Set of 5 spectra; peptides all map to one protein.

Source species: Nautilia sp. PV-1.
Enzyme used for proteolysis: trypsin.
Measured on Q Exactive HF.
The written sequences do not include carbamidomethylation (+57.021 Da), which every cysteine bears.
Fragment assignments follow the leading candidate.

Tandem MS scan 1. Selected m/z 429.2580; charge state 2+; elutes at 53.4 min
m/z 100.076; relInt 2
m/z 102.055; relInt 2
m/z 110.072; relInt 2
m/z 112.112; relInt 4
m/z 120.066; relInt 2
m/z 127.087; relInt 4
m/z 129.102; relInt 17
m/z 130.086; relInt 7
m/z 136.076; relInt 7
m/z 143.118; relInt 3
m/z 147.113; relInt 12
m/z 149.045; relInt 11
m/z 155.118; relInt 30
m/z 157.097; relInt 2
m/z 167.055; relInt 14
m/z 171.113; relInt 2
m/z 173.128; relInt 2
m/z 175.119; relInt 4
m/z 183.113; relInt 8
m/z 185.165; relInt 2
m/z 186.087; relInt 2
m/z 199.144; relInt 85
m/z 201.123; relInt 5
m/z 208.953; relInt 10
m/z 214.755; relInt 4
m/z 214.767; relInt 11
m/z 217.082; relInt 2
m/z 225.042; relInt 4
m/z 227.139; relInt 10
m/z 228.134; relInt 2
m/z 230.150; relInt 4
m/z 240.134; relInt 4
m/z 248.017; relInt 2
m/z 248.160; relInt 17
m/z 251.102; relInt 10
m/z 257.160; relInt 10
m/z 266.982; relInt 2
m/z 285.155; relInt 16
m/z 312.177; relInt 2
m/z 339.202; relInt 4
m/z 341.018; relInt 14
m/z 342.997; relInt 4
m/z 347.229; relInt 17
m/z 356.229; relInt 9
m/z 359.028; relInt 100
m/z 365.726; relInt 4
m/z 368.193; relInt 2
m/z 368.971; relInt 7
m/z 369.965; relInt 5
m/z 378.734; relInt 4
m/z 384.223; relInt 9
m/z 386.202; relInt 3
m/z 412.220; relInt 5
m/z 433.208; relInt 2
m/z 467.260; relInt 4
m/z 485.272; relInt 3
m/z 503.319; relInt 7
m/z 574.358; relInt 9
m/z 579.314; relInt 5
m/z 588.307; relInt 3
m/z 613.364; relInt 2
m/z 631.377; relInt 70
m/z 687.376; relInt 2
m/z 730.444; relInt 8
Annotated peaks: {"y1": 147.11, "y2": 248.16, "y3": 347.23, "y5": 503.32, "y6": 574.36, "y7": 631.38, "y8": 730.44, "y8 2+": 365.73, "b2": 227.14, "b5": 412.22, "y1-H2O": 129.10, "y1-NH3": 130.09, "y2-H2O": 230.15, "y7-H2O": 613.36, "a1": 100.08, "a2": 199.14, "a5": 384.22, "internal VG": 157.10, "internal VT-CO": 173.13, "internal VT-H2O": 183.11, "internal GAG": 186.09, "internal VT": 201.12, "internal VGA": 228.13, "internal VGAG": 285.16}
Match: (+26.02)-TVGAGVVTK [highly likely]

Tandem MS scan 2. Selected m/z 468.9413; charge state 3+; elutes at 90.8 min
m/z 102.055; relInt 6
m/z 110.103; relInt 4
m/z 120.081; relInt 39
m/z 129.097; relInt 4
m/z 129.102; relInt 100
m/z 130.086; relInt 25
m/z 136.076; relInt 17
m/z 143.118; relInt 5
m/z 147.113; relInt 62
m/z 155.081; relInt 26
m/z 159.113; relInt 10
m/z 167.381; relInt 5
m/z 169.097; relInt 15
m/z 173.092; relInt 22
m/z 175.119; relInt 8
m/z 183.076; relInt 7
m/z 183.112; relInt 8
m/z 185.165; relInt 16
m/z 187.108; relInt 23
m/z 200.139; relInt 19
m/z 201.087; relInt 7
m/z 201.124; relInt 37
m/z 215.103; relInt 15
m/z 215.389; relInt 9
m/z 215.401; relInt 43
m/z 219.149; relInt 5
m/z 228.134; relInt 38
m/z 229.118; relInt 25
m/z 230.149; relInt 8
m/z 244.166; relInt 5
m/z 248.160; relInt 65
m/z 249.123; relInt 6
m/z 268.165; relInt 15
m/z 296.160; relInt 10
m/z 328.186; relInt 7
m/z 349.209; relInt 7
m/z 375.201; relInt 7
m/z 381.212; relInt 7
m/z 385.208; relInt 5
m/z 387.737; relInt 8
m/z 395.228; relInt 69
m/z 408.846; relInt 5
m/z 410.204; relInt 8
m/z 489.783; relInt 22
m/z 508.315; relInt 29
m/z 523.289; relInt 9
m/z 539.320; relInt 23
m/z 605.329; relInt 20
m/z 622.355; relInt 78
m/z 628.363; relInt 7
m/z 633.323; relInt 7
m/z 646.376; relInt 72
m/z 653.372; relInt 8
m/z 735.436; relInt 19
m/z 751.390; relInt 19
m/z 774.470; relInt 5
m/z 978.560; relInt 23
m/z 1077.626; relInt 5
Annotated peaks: {"y1": 147.11, "y2": 248.16, "y3": 349.21, "y6": 646.38, "y7": 774.47, "y7 2+": 387.74, "y9": 978.56, "y9 2+": 489.78, "y10": 1077.63, "y10 2+": 539.32, "y12 2+": 653.37, "b2": 215.10, "b3": 328.19, "y1-H2O": 129.10, "y1-NH3": 130.09, "y2-H2O": 230.15, "y6-H2O": 628.36, "a2": 187.11, "internal DIVG": 385.21, "imm F": 120.08}
Match: VDIVGFKPTVTTK [almost certain]

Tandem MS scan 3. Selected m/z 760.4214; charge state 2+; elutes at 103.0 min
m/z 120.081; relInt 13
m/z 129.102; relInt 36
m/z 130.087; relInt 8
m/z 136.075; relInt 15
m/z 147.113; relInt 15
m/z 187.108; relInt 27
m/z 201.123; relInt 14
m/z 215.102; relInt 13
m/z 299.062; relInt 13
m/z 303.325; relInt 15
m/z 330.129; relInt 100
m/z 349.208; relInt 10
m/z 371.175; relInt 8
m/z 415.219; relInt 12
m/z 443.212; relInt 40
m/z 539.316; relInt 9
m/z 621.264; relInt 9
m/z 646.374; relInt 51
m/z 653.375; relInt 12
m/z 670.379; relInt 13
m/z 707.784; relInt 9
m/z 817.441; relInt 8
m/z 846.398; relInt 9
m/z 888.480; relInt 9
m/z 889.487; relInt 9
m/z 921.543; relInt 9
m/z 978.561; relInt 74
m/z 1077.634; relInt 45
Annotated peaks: {"y1": 147.11, "y3": 349.21, "y6": 646.37, "y8": 921.54, "y9": 978.56, "y10": 1077.63, "y10 2+": 539.32, "y12 2+": 653.38, "b2": 215.10, "b3": 330.13, "b4": 443.21, "y1-H2O": 129.10, "y1-NH3": 130.09, "a2": 187.11, "a4": 415.22, "internal TV": 201.12, "imm F": 120.08}
Match: DVDIVGFKPTVTTK [almost certain]

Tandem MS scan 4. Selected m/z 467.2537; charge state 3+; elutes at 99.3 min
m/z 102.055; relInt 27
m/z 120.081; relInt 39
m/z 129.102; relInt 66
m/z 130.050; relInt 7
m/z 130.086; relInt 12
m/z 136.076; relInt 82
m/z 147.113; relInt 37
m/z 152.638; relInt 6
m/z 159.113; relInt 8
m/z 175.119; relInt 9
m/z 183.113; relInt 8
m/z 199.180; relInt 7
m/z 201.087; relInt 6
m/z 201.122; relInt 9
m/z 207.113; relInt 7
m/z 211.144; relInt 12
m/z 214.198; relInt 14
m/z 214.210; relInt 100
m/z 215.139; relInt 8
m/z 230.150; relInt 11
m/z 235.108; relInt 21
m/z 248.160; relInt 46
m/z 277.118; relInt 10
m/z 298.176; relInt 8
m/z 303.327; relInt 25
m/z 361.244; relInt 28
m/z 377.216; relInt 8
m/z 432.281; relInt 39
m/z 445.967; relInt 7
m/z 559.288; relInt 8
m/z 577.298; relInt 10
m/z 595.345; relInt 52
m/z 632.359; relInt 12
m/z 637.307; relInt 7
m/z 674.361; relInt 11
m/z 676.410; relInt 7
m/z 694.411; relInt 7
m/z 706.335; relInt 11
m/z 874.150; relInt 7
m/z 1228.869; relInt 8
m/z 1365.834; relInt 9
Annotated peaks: {"y1": 147.11, "y2": 248.16, "y3": 361.24, "y4": 432.28, "y5": 595.35, "y5 2+": 298.18, "y6": 694.41, "b2": 230.15, "b3": 377.22, "b5": 577.30, "b6": 706.34, "y1-H2O": 129.10, "y1-NH3": 130.09, "b5-H2O": 559.29, "internal EA": 201.09, "internal YA-CO": 207.11, "internal LT": 215.14, "internal YA": 235.11, "internal FE": 277.12, "imm E": 102.06, "imm F": 120.08, "imm Y": 136.08}
Match: TKFEAEVYALTK [almost certain]

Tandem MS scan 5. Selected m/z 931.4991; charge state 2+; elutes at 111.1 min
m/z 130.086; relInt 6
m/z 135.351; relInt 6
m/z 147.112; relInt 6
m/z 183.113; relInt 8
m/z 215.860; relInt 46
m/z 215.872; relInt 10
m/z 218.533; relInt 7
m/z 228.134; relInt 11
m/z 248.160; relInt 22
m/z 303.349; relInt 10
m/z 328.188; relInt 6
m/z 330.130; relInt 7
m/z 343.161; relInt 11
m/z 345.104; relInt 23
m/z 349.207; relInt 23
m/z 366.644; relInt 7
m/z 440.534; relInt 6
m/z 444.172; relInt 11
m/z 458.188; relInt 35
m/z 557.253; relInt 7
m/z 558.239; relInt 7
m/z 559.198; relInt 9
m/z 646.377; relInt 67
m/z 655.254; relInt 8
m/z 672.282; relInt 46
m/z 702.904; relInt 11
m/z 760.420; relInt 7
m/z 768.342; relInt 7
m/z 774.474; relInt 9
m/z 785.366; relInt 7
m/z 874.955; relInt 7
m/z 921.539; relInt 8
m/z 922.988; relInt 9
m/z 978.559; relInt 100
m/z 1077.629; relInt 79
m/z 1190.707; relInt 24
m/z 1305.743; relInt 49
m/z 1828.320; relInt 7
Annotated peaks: {"y1": 147.11, "y2": 248.16, "y3": 349.21, "y6": 646.38, "y7": 774.47, "y8": 921.54, "y9": 978.56, "y10": 1077.63, "y11": 1190.71, "y12": 1305.74, "y13 2+": 702.90, "y14 2+": 760.42, "y16 2+": 874.96, "b2": 228.13, "b3": 343.16, "b4": 458.19, "b5": 557.25, "b6": 672.28, "b7": 785.37, "y1-NH3": 130.09, "b6-NH3": 655.25, "b7-NH3": 768.34, "precursor-NH3 2+": 922.99, "internal VDI": 328.19, "internal DDV": 330.13, "internal NDD": 345.10, "internal NDDV": 444.17}
Match: LNDDVDIVGFKPTVTTK [almost certain]

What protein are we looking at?
Elongation factor Tu (tuf, B9L7I8, Nautilia profundicola).

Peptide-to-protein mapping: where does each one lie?
LNDDVDIVGFKPTVTTK (244-260), DVDIVGFKPTVTTK (247-260), VDIVGFKPTVTTK (248-260), TKFEAEVYALTK (308-319), TVGAGVVTK (388-396).

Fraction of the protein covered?
Of the 399 residues in the protein, the peptides cover 38, or 10%.